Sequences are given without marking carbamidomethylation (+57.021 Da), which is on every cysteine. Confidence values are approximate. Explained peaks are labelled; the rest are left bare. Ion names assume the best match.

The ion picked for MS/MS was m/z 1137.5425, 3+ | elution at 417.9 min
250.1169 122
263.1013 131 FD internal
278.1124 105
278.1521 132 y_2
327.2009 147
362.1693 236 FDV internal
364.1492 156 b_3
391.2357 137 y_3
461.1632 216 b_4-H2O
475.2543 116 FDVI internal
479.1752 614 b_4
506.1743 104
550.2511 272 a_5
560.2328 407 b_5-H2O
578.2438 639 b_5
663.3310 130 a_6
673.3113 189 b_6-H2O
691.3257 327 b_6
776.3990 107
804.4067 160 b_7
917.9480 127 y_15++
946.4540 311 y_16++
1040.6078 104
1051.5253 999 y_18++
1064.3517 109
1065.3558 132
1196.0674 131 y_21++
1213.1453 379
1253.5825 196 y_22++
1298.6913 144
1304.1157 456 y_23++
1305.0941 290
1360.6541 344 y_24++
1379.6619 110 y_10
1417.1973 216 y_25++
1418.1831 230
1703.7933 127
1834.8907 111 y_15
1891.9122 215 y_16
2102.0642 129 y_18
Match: SEFDVIITDSSDPIGPASSLFEKEYYELMK
Confidence in the match: 0.90
Modifications: none; Formula: C154H232N32O53S; Monoisotopic mass: 3409.6163 Da; Explained intensity: 77%; Cleavages seen: 13 of 29; Protein match: Spermidine synthase (TRIADDRAFT_57643, B3S011); Order not fixed by the main ion series: S1-F3, S10-D12, P13-I14, P16-L20, F21-E27, M29-K30

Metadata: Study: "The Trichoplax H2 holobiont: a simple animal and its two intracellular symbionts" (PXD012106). Organism of origin: Trichoplax sp. H2. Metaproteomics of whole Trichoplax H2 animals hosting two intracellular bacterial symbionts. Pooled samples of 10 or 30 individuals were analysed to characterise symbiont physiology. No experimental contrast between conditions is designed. Protease: trypsin. Data were collected with HCD fragmentation on Q Exactive.